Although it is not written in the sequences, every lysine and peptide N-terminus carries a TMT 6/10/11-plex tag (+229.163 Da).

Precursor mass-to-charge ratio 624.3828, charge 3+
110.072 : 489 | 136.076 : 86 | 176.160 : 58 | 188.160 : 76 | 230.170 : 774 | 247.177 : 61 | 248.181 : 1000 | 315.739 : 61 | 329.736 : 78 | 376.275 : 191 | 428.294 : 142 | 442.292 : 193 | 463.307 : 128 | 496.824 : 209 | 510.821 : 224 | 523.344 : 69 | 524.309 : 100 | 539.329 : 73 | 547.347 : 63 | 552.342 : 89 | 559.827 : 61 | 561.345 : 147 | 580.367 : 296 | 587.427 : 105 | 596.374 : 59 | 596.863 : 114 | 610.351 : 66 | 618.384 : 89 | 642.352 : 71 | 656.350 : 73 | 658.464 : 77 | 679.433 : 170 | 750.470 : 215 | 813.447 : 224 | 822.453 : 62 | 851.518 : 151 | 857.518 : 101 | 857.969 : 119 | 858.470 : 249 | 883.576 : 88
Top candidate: KAPQHTAVGFK - very high
Mods: only the fixed ones; Error: -7.0 ppm; Bond coverage: 9 of 10; Protein: 26S proteasome non-ATPase regulatory subunit 3 (PSMD3, A0A9L0TMZ7); Position in protein: 315-325; Protein's organism: Equus caballus; Residues whose order the peaks leave open: P3-Q4
Assignments: 110.072 = H immonium | 230.170 = intact tag | 329.736 = b(2)++ | 376.275 = y(1) | 442.292 = b(4)++ | 510.821 = b(5)++ | 523.344 = y(2) | 552.342 = b(6)-H2O++ | 561.345 = b(6)++ | 580.367 = y(3) | 587.427 = b(1) | 596.863 = b(7)++ | 618.384 = prec-H2O+++ | 658.464 = b(2) | 679.433 = y(4) | 750.470 = y(5) | 851.518 = y(6) | 883.576 = b(4)

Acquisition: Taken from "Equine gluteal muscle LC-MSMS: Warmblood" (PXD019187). Source organism: Equus caballus. The sample: strain: Warmblood; material: gluteus medius muscle; mixed groups: myofibrillar myopathy and control horses in one TMT10 set; extract: RIPA buffer protein extract, tryptic peptides. Digested with trypsin. Measured on Q Exactive HF.